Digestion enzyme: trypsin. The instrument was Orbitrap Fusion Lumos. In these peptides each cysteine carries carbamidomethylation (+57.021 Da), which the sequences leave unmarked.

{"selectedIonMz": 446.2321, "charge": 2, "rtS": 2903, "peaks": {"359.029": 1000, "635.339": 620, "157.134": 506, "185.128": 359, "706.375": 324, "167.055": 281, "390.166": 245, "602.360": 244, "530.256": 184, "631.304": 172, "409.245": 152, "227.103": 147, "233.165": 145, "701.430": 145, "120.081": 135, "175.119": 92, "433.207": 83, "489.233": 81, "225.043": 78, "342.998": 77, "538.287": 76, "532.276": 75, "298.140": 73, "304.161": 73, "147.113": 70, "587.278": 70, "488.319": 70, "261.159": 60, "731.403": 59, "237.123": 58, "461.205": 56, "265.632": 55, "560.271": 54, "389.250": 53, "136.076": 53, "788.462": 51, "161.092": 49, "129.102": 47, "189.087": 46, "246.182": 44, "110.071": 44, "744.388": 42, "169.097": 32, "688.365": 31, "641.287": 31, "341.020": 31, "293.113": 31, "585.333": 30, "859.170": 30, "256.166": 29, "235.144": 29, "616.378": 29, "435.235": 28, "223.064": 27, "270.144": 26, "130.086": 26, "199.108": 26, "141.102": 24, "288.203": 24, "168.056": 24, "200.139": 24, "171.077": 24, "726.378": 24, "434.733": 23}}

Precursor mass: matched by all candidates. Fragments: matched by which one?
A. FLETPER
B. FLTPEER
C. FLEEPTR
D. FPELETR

Choose B, FLTPEER. Matching the b and y ions to the spectrum gives 5 for A, 8 for B, 4 for C and 2 for D.

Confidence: almost certain, 99%
Interpreted peaks:
120.081 → immonium F
175.119 → y1
233.165 → a2
261.159 → b2
265.632 → y4^2
304.161 → y2
433.207 → y3
530.256 → y4
631.304 → y5
726.378 → y6-18
744.388 → y6
Further peaks fit a co-eluting peptide: ALAPEYVK (2+), giving y1 147.113, b2 185.128, y2 246.182, b3 256.166, y3 409.245, y4 538.287, y5 635.339, y6 706.375